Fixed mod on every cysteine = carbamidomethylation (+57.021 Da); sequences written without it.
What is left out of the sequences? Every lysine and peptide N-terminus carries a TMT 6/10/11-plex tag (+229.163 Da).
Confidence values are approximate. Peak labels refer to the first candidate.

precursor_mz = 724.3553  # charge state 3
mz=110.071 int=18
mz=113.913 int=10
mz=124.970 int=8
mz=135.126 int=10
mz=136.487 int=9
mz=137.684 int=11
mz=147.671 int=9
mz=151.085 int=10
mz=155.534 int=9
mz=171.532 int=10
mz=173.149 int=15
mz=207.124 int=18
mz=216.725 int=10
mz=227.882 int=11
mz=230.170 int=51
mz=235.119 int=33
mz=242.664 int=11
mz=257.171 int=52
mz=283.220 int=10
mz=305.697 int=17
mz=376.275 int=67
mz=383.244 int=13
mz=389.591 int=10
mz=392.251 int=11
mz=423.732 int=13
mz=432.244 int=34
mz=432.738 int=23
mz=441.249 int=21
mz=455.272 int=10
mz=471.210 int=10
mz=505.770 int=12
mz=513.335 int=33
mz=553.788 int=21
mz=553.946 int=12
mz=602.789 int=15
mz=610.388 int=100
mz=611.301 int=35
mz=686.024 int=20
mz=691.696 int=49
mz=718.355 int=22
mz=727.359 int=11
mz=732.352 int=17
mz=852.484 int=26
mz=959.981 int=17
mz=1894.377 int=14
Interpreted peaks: 110.071 is immonium H; 207.124 is internal-PH-CO; 230.170 is tag ion; 235.119 is internal-PH; 257.171 is y2^2+; 305.697 is y3^2+; 376.275 is y1; 432.244 is b5-H3PO4^2+; 513.335 is y2; 553.788 is b7-H3PO4^2+; 610.388 is y3; 611.301 is b8-H3PO4^2+; 691.696 is precursor-H3PO4^3+; 718.355 is precursor-H2O^3+; 732.352 is b11-H3PO4^2+; 852.484 is y6
Best match: RRHS[Phospho]DENDGGQPHK [very likely, 90%]
Precursor error: +0.3 ppm
Explained intensity: 62%
Bond coverage: 4 of 13
Order not fixed by the main ion series: R1-D8, G9-Q11

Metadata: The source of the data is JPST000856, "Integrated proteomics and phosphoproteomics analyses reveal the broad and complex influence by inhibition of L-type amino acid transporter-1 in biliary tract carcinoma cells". The sample was prepared from Homo sapiens. Conditions of this sample: strain: HuCCT1; material: biliary tract cancer cells; extract: IMAC phosphopeptide enrichment. The digest was prepared with trypsin. Instrument: Q Exactive.